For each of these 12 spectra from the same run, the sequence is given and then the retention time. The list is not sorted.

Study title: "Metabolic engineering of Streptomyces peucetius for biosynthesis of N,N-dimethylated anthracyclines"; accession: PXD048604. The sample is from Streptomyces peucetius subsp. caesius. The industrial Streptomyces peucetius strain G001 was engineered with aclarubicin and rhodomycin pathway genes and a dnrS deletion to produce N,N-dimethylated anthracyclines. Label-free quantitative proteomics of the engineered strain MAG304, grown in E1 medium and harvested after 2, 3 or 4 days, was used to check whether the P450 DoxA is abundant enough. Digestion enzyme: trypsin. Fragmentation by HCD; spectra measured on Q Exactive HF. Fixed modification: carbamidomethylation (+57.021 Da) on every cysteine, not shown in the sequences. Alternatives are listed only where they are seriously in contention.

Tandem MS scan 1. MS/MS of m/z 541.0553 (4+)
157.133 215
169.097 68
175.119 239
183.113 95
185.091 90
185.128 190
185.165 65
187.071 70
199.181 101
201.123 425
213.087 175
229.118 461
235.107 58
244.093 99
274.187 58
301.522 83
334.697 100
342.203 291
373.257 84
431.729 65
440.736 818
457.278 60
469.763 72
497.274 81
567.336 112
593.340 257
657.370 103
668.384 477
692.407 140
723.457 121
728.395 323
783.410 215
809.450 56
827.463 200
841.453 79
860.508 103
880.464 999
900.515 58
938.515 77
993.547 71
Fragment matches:
157.133  int LA-CO
175.119  y1
185.091  int PD-CO
185.128  int LA
187.071  int GE
201.123  int LD-CO
213.087  int PD
229.118  int LD
244.093  int GEG
274.187  y2
334.697  y6^2
342.203  int LDL
373.257  y3
431.729  y8-H2O^2
440.736  y8^2
497.274  y9^2
567.336  y5
668.384  y6
728.395  b8
783.410  y7
809.450  b9-H2O
827.463  b9
880.464  y8
993.547  y9
Best match: TKLAGEGAVLDLLPDTGHVVR
How sure: almost certain
Alternative assignments: none found
RT: 52.8 min

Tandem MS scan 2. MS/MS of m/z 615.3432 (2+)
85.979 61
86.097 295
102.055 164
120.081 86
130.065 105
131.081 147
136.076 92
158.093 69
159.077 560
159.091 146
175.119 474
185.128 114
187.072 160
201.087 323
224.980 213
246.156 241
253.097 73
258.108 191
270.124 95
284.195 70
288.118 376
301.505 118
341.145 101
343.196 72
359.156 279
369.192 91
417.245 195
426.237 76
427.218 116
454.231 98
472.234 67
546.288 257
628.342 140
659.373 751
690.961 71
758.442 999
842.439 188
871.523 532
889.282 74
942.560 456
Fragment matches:
86.097  immonium L/I
102.055  immonium E
131.081  a2
158.093  y1-NH3
159.077  b2
175.119  y1
185.128  int AL
187.072  int GE
201.087  int EA
258.108  int GEA
284.195  int ALV
288.118  b3
341.145  b4-H2O
359.156  b4
417.245  y3
454.231  b5-H2O
546.288  y4
659.373  y5
758.442  y6
871.523  y7
942.560  y8
Best match: TGEALVIELER
How sure: almost certain
Alternative assignments: none found
RT: 48.5 min

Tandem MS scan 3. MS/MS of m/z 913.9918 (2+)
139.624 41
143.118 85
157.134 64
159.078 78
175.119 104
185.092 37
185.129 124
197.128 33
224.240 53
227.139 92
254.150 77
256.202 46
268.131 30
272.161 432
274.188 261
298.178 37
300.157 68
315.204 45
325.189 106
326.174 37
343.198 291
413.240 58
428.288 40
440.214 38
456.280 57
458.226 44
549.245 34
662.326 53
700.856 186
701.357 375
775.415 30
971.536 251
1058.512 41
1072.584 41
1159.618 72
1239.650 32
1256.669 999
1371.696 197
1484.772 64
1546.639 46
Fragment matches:
157.134  int AL-CO
159.078  b2
175.119  y1
185.092  int PS
185.129  int AL
197.128  int PV
254.150  b3-H2O
272.161  b3
274.188  y2
298.178  int TPV
300.157  int ALD
315.204  a4
325.189  b4-H2O
326.174  int LDP
343.198  b4
413.240  int LALD
428.288  a5
456.280  b5
549.245  y4
662.326  y5
775.415  y6
971.536  y8
1072.584  y9
1159.618  y10
1239.650  y11-NH3
1256.669  y11
1371.696  y12
1484.772  y13
Best match: SALALDPSTPVILCDVR
How sure: almost certain
Alternative assignments: none found
RT: 57.7 min

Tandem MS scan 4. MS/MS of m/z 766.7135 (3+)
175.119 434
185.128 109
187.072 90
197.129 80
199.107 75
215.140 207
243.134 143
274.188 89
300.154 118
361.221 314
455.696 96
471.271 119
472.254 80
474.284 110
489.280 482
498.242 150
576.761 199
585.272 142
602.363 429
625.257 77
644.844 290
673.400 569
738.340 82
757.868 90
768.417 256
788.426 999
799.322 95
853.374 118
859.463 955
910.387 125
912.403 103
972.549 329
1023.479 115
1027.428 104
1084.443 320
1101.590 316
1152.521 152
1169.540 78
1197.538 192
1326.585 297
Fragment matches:
175.119  y1
185.128  int LA
187.072  int AD
215.140  int EL-CO
243.134  int EL
274.188  y2
300.154  int GIE
361.221  y3
471.271  y4-H2O
472.254  y4-NH3
489.280  y4
602.363  y5
625.257  int PSSSHE
673.400  y6
788.426  y7
799.322  b8
859.463  y8
912.403  b9
972.549  y9
1027.428  b10
1101.590  y10
1169.540  a12
1197.538  b12
1326.585  b13
Best match: SSPSSSHELDGIELADAIQSVR
How sure: almost certain
Alternative assignments: none found
RT: 54.0 min

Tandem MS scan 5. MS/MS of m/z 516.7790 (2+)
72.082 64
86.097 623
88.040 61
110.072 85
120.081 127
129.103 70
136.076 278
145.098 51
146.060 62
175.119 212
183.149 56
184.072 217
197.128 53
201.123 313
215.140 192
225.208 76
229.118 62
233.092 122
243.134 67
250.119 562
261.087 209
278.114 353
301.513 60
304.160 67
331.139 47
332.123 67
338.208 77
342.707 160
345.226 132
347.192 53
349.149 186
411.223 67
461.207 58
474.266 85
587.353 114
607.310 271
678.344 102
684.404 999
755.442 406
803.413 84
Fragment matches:
72.082  immonium V
86.097  immonium L/I
136.076  immonium Y
175.119  y1
215.140  int LE-CO
243.134  int LE
250.119  a2
261.087  b2-NH3
278.114  b2
331.139  b3-H2O
332.123  b3-NH3
342.707  y6^2
345.226  y3
349.149  b3
411.223  int APLE
474.266  y4
587.353  y5
684.404  y6
755.442  y7
Best match: NYAPLEAVR
How sure: almost certain
Alternative assignments: none found
RT: 36.2 min

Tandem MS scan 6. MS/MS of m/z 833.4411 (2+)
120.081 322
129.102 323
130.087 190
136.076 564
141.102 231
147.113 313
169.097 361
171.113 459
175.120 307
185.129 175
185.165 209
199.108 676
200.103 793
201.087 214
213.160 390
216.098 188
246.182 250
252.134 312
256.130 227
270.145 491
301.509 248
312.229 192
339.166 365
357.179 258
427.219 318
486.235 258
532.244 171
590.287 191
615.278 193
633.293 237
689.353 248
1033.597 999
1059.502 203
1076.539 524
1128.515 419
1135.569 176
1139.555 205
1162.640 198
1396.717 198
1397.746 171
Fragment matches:
120.081  immonium F
129.102  y1-H2O
130.087  y1-NH3
136.076  immonium Y
141.102  int PA-CO
147.113  y1
169.097  int PA
171.113  a2
199.108  b2
246.182  y2
252.134  b3-H2O
256.130  int PAS
270.145  b3
339.166  b4-H2O
357.179  b4
427.219  int PTLD
486.235  b5-H2O
532.244  int PASFE
590.287  int PTLDY
615.278  b6-H2O
633.293  b6
689.353  int PTLDYV
1033.597  y9
1059.502  b10
1162.640  y10
Best match: TPASFEPTLDYVVVK
How sure: almost certain
Alternative assignments: none found
RT: 54.6 min

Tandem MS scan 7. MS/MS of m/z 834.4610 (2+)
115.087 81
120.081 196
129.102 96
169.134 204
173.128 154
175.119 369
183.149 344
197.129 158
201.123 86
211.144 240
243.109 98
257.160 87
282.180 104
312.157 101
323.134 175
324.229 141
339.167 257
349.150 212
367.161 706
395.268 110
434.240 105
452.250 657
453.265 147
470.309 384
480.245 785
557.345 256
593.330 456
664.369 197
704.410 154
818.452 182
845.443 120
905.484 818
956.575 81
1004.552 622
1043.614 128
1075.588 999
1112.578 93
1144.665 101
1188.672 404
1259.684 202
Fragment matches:
120.081  immonium F
169.134  int PV-CO
175.119  y1
183.149  int PL-CO
197.129  int PV
211.144  int PL
257.160  y2-NH3
324.229  int PLL
339.167  a4
349.150  b4-H2O
367.161  b4
395.268  int PLLA
452.250  a5
470.309  y4
480.245  b5
557.345  y5
593.330  b6
664.369  b7
704.410  y6
818.452  y7
905.484  y8
1004.552  y9
1075.588  y10
1188.672  y11
Best match: (-17.03)-QGTPLLAVSNFSPVVR
How sure: almost certain
Alternative assignments: none found
RT: 65.4 min

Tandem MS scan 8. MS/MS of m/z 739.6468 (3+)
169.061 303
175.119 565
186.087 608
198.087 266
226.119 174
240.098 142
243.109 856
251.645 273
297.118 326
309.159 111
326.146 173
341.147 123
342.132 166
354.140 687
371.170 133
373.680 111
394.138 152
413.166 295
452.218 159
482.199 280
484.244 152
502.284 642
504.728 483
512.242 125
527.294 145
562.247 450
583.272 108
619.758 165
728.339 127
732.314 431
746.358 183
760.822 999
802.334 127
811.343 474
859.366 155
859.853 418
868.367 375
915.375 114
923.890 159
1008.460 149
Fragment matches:
169.061  b2
175.119  y1
186.087  int GQ
198.087  a3
226.119  int PQ
243.109  int QN
251.645  y5^2
309.159  y6^2
326.146  a4
341.147  int PQD
354.140  b4
371.170  int QQN
373.680  y7^2
482.199  b5
502.284  y5
504.728  y9^2
562.247  y10^2
619.758  y11^2
728.339  y7-H2O
732.314  y13^2
746.358  y7
760.822  y14^2
802.334  y15-H2O^2
811.343  y15^2
859.366  y16-H2O^2
859.853  y16-NH3^2
868.367  y16^2
923.890  y17-NH3^2
Best match: (-17.03)-QGGQQNTGPQDDFDEDGGGRR
How sure: almost certain
Alternative assignments: none found
RT: 26.2 min

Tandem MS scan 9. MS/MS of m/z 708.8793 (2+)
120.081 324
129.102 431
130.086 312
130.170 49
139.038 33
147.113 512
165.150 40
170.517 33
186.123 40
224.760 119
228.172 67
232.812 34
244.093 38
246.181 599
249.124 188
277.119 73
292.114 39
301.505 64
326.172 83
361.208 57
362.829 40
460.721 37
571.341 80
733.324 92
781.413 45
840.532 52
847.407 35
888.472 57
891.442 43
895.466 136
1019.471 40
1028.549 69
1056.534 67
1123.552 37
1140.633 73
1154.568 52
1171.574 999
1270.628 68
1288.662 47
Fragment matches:
120.081  immonium F
129.102  y1-H2O
130.086  y1-NH3
147.113  y1
228.172  y2-H2O
244.093  int EN
246.181  y2
249.124  a2
277.119  b2
326.172  int PLD
361.208  y3
571.341  y5
733.324  b6
840.532  y7
1028.549  a9
1056.534  b9
1140.633  y10
1171.574  b10
1270.628  b11
Best match: FENGERLPLDVK
How sure: almost certain
Alternative assignments: none found
RT: 38.2 min

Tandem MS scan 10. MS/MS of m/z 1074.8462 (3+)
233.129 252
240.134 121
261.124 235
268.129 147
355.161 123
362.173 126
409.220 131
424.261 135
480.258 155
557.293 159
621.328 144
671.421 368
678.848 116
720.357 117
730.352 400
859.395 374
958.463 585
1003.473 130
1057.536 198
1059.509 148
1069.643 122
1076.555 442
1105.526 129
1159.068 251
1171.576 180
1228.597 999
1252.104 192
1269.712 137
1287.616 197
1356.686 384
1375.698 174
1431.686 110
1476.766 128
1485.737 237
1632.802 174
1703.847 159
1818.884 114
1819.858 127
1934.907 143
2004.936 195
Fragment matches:
233.129  a2
261.124  b2
362.173  b3
409.220  y3
480.258  y4
557.293  int PTSSLA
678.848  y12^2
720.357  b7
730.352  y6
859.395  y7
958.463  y8
1057.536  y9
1059.509  y19^2
1105.526  b10
1159.068  y21^2
1171.576  y10
1228.597  y11
1252.104  y22^2
1287.616  y23^2
1356.686  y12
1485.737  y13
1632.802  y14
1703.847  y15
1818.884  y16
2004.936  y18
Best match: YPTSSLAWAQLADDAFEKGNVVESYAYAR
How sure: highly likely
Alternative assignments: none found
RT: 65.4 min

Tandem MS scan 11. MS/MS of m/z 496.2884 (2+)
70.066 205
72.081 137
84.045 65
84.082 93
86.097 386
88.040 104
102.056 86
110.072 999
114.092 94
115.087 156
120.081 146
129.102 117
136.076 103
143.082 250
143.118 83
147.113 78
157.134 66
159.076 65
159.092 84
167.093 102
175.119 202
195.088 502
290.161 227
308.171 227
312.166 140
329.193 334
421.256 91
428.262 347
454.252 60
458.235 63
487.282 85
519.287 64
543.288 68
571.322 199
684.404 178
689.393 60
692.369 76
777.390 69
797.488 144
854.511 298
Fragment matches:
70.066  immonium P
84.045  immonium E-H2O
86.097  immonium L/I
102.056  immonium E
110.072  immonium H
167.093  a2
175.119  y1
195.088  b2
290.161  b3-H2O
308.171  b3
312.166  y3-NH3
329.193  y3
421.256  b4
458.235  y4
487.282  precursor-H2O^2
571.322  y5
684.404  y6
797.488  y7
854.511  y8
Best match: HGLILEPGR
How sure: almost certain
Alternative assignments: none found
RT: 31.4 min

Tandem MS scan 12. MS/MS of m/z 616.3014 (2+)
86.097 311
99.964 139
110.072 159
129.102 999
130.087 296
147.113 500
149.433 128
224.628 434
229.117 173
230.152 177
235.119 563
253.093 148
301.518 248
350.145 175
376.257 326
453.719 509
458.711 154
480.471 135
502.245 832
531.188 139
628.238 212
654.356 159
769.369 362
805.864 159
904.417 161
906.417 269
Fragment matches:
86.097  immonium L/I
110.072  immonium H
129.102  y1-H2O
130.087  y1-NH3
147.113  y1
229.117  b2
230.152  int TK
235.119  int PH
253.093  int HD
350.145  int DPH
376.257  y3
453.719  y7^2
502.245  y8^2
628.238  int PHDYD
654.356  y5
769.369  y6
906.417  y7
Best match: IDPHDYDTKK
How sure: almost certain
Alternative assignments: none found
RT: 18.7 min